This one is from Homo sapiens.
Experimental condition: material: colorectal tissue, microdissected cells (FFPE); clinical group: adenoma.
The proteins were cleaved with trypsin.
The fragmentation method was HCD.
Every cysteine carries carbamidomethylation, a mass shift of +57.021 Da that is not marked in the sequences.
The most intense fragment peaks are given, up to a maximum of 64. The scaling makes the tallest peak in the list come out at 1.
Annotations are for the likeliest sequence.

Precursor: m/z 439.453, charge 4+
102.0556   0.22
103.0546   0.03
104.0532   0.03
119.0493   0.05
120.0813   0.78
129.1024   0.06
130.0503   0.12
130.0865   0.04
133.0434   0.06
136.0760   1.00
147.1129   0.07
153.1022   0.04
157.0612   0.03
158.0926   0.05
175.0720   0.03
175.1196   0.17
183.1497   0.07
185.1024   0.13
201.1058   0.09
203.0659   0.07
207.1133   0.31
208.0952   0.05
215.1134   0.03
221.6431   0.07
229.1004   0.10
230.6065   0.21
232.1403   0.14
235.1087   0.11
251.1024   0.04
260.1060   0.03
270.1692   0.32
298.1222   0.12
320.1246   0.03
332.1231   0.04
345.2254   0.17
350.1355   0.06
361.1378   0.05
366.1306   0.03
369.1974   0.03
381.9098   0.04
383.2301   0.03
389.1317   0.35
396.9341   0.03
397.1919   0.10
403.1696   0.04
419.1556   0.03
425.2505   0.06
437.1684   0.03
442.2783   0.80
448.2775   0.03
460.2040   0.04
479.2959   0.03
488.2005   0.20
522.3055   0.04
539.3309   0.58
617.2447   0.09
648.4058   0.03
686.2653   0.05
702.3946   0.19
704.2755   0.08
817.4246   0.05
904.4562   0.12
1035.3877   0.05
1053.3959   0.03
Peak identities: 175.12 y1 +R, 232.14 y2 +G, 345.23 y3 +L, 442.28 y4 +P, 221.64 y4++, 539.33 y5 +P, 270.17 y5++, 702.39 y6 +Y, 817.42 y7 +D, 904.46 y8 +S, 229.10 b2 +PM, 389.13 b3 +C, 488.20 b4 +V, 617.24 b5 +E, 704.28 b6 +S, 1053.40 b9 +FSD, 158.09 y1-NH3, 215.11 y2-NH3, 425.25 y4-NH3, 522.31 y5-NH3, 686.27 b6-H2O, 1035.39 b9-H2O, 201.11 a2, 361.14 a3, 460.20 a4, 175.07 int(SD-CO), 203.07 int(SD), 207.11 int(SF-CO), 235.11 int(SF), 260.11 int(CV), 332.12 int(FSD-H2O), 350.14 int(FSD), 366.13 int(SDY), 437.17 int(SFSD), 102.06 imm. E, 104.05 imm. M, 120.08 imm. F, 133.04 imm. C(cam), 136.08 imm. Y
Possible sequences: {"PMCVESFSDYPPLGR": "99%"}
Modified residues: only the fixed ones
Elemental formula: C77H115N19O24S2
Monoisotopic mass: 1753.7804 Da
Observed mass: 1753.783 Da